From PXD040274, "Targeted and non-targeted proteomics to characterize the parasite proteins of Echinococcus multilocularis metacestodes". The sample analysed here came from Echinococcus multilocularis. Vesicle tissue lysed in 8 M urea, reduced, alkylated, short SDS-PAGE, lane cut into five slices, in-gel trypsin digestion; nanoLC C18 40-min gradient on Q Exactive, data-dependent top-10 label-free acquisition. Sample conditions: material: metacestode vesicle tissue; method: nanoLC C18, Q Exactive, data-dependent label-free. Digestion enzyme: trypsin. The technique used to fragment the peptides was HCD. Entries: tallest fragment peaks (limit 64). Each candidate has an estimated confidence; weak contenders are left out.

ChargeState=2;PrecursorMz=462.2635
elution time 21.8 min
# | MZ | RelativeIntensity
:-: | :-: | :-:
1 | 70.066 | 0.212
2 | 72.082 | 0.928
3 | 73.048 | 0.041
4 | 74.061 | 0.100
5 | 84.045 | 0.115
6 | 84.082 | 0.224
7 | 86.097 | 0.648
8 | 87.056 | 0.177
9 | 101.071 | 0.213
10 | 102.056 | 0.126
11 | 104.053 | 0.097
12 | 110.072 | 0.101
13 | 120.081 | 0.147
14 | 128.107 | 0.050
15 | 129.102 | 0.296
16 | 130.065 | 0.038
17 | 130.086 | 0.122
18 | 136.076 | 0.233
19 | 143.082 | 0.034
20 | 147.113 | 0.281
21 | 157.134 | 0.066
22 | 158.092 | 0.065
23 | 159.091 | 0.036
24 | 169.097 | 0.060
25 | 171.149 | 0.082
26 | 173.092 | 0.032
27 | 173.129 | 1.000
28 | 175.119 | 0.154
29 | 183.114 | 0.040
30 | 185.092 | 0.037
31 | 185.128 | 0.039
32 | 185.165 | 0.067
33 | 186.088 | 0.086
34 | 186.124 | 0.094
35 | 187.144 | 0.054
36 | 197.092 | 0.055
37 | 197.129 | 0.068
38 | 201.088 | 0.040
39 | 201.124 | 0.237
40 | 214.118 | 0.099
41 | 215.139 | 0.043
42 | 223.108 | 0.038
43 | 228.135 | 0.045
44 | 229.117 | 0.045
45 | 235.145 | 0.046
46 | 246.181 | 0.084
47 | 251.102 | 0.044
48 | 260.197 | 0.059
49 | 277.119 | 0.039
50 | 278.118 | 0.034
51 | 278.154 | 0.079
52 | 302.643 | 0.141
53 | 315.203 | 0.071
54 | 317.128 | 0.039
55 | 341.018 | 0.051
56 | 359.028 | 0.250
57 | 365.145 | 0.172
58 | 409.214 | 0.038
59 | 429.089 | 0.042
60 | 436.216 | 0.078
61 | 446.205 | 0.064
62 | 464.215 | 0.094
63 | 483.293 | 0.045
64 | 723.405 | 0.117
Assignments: 147.113 = y1 +K, 260.197 = y2 +I, 723.405 = y6, 201.124 = b2 +TV, 129.102 = y1-H2O, 130.086 = y1-NH3, 183.114 = b2-H2O, 74.061 = a1, 173.129 = a2, 186.124 = internal NV-CO, 214.118 = internal NV, 223.108 = internal SY-CO, 251.102 = internal SY, 365.145 = internal SYN, 464.215 = internal VSYN, 72.082 = imm. V, 84.082 = imm. K-NH3, 86.097 = imm. L/I, 87.056 = imm. N, 136.076 = imm. Y
Peptide: TVSYNVIK, 90%
Modifications: none; Chemical formula: C42H70N10O13; Calculated monoisotopic mass: 922.5124 Da; Mass error: +0.1 ppm; Bond coverage: 3 of 7; Protein: Small ribosomal subunit protein uS17 (EmuJ_000861700, A0A068Y8A8); Protein positions: 123-130; Species: Echinococcus multilocularis; Order not shown by the fragments: T1-V2, S3-V6